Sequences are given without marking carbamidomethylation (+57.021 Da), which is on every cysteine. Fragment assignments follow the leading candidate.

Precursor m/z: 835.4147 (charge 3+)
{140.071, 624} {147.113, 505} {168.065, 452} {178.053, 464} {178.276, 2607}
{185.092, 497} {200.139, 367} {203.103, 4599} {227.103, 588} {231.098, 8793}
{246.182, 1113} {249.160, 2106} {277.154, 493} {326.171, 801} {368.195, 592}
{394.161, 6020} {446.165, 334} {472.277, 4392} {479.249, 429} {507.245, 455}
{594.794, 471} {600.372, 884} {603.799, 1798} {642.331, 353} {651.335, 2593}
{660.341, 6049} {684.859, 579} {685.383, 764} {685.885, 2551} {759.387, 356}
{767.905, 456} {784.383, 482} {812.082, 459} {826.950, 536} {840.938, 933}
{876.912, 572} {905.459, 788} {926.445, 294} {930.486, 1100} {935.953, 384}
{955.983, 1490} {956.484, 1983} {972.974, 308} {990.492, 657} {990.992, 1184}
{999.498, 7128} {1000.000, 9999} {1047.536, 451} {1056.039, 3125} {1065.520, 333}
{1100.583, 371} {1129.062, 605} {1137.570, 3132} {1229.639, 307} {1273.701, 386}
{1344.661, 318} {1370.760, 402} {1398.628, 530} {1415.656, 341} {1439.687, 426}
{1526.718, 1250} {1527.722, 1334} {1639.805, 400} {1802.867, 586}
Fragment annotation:
- y1 +K, 147.113
- y2 +V, 246.182
- y4 +PE, 472.277
- y5 +K, 600.372
- y8 +SNE, 930.486
- y14^2, 840.938
- y15^2 +E, 905.459
- y16^2 +T, 955.983
- y17^2 +S, 999.498
- y18^2 +I, 1056.039
- y19^2 +Y, 1137.570
- b2 +TE, 231.098
- b3 +Y, 394.161
- b4 +I, 507.245
- b18^2, 1065.520
- y17-H2O^2, 990.492
- y17-NH3^2, 990.992
- y18-NH3^2, 1047.536
- y19-NH3^2, 1129.062
- a2, 203.103
- a4, 479.249
- PE internal, 227.103
- YI-CO internal, 249.160
- YI internal, 277.154
- PEV internal, 326.171
- y16^2 13C, 956.484
- y17^2 13C, 1000.000
Rank 1: TEYISTEFNRYGISNEKPEVK
Estimated confidence: 0.99
Modified residues: none | Chemical formula: C111H170N28O38 | Explained intensity: 67% | Bonds covered: 12 of 20 | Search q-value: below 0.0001 | Measured neutral mass: 2503.222 Da | Order taken from the database: T1-E2, F8-I13, S14-E16

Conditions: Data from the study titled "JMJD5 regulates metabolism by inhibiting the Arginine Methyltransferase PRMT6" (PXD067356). Species in the dataset: Homo sapiens and Mus musculus. Experimental condition: genotype: JMJD5 wild type. The enzyme used for digestion was trypsin. Precursors were fragmented using HCD; instrument: Orbitrap Fusion Lumos.